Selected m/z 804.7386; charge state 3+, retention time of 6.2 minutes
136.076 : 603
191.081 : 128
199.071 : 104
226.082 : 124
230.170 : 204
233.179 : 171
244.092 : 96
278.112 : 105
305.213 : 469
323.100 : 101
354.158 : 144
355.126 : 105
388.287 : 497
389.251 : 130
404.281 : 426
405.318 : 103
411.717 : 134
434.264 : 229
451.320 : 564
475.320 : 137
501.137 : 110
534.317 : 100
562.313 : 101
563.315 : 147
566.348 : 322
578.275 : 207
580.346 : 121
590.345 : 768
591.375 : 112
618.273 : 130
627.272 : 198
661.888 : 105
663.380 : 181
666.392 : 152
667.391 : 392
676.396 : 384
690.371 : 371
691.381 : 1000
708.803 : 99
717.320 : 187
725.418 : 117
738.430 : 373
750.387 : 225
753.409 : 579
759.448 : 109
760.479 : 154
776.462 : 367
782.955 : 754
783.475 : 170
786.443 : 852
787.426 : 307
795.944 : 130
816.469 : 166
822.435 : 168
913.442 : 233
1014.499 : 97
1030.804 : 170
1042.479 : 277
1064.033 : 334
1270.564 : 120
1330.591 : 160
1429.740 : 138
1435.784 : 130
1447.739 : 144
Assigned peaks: {"451.32": "y1 +K(tmtpro)", "566.35": "y2 +D", "667.39": "y3 +T", "738.43": "y4 +A", "750.39": "y10++", "404.28": "b1 +(tmtpro)-V", "475.32": "b2 +A", "590.35": "b3 +D", "753.41": "b4 +Y", "913.44": "b5 +C(cam)", "1042.48": "b6 +E", "1270.56": "b8 +NN", "563.32": "y7-NH3++", "725.42": "a4", "136.08": "imm. Y", "305.21": "whole tag"}
Best hit: (tmtpro)-VADYC(cam)ENNYIQATDK(tmtpro)
ID confidence: confident
Modified residues: a TMTpro tag on the N-terminus, carbamidomethylation on C5 and a TMTpro tag on K15 | Formula: C92[13C]14H164N22[15N]4O35S | Precursor mass error: +0.6 ppm | Intensity explained: 36% | Measured neutral mass: 2411.194 Da | Order taken from the database: Y9-Q11

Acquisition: The specimen is from Homo sapiens. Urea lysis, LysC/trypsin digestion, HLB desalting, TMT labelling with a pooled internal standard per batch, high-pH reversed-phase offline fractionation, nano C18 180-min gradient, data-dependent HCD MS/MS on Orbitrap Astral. Sample conditions: run type: fraction series; material: spinal cord tissue; extract: high-pH reversed-phase peptide fraction; fraction: 62. Enzyme used for proteolysis: trypsin. Measured on Orbitrap Astral (HCD).